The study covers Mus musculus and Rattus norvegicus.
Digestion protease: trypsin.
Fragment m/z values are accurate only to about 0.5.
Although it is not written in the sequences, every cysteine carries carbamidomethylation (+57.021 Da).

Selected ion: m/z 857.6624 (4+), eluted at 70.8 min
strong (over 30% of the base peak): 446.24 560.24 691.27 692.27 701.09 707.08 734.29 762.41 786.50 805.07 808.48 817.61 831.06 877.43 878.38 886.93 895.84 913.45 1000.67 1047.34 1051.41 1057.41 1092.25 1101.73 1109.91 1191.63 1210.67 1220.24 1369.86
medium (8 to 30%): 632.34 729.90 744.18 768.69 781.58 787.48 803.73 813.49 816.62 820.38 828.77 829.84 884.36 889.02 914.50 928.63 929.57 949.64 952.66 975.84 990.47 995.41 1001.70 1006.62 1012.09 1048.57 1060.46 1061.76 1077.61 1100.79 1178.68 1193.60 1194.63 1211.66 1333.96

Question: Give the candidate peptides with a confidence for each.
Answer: LQEESDLELAKETFGVNNTVYGIDAMNPSSR (confident)

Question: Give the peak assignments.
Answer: 691.27 y6+ | 895.84 b16++ | 877.43 y8+ | 560.24 y5+ | 1047.34 y10+ | 1109.91 b20++ | 446.24 y4+ | 762.41 y7+ | 878.38 y8+ 13C | 1057.41 b9+ | 692.27 y6+ 13C | 817.61 b14++ | 1210.67 y11+ | 1333.96 b24++ | 1211.66 y11+ 13C | 820.38 y15++ | 828.77 y23+++ | 744.18 b13++ or y7-H2O+ | 1060.46 b19++ | 889.02 y17-H2O++ | 952.66 b17++ | 1077.61 y20-H2O++ | 990.47 y9+

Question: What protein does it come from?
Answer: Eukaryotic translation initiation factor 3 subunit J-A (Eif3j1, Q3UGC7, Mus musculus), residues 126 to 156; the same sequence is also encoded elsewhere (other genes: 3).